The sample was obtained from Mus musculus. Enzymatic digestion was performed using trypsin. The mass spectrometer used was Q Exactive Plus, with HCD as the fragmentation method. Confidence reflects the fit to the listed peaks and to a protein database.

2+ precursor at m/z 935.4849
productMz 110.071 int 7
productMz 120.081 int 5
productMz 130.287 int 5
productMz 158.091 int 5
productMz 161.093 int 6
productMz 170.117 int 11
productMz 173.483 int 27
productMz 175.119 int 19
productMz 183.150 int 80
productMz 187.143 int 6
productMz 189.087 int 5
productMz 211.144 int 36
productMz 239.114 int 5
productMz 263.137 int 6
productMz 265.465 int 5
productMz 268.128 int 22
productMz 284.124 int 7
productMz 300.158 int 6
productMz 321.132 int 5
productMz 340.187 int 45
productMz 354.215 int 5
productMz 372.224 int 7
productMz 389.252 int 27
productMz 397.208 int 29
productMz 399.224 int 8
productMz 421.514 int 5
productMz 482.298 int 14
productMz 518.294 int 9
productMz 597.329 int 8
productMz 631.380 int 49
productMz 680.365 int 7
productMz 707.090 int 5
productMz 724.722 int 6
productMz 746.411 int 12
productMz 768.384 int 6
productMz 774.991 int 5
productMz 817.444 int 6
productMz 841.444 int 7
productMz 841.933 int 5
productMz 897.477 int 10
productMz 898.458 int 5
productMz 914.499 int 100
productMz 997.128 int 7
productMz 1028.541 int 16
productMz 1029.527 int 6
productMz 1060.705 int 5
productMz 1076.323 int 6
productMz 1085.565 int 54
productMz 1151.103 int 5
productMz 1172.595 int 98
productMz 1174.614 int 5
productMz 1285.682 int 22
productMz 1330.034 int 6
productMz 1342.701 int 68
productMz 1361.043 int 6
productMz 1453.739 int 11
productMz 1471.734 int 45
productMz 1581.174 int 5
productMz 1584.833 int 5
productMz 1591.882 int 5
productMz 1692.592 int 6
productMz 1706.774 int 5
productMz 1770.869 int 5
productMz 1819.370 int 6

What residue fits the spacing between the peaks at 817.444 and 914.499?
The step is 97.055; proline (P) has residue mass 97.053 and matches it.

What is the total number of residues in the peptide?
Residue count: 17.

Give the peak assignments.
{"y1 +R": 175.119, "y2 +K(+86.04)": 389.252, "y3 +E": 518.294, "y4 +L": 631.380, "y5 +D": 746.411, "y6 +A": 817.444, "y7 +P": 914.499, "y8 +N": 1028.541, "y9 +G": 1085.565, "y10 +S": 1172.595, "y11 +L": 1285.682, "y12 +G": 1342.701, "y13 +E": 1471.734, "y14 +I": 1584.833, "y15++ +P": 841.444, "b2 +TS": 189.087, "b4 +PI": 399.224, "y1-NH3": 158.091, "y2-NH3": 372.224, "y7-NH3": 897.477, "y13-H2O": 1453.739, "b3-H2O": 268.128, "b7-H2O": 680.365, "a2": 161.093, "int(PI-CO)": 183.150, "int(PI)": 211.144, "int(PAD)": 284.124, "int(IEG)": 300.158, "int(PIE)": 340.187, "int(PIEG)": 397.208, "int(PIEGLS)": 597.329}

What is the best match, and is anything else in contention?
TSPIEGLSGNPADLEK(+86.04)R, highly likely

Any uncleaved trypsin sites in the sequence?
Zero missed sites.

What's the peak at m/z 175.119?
m/z: 175.119 | Ion: y1 | Description: the last residue (R), charge 1+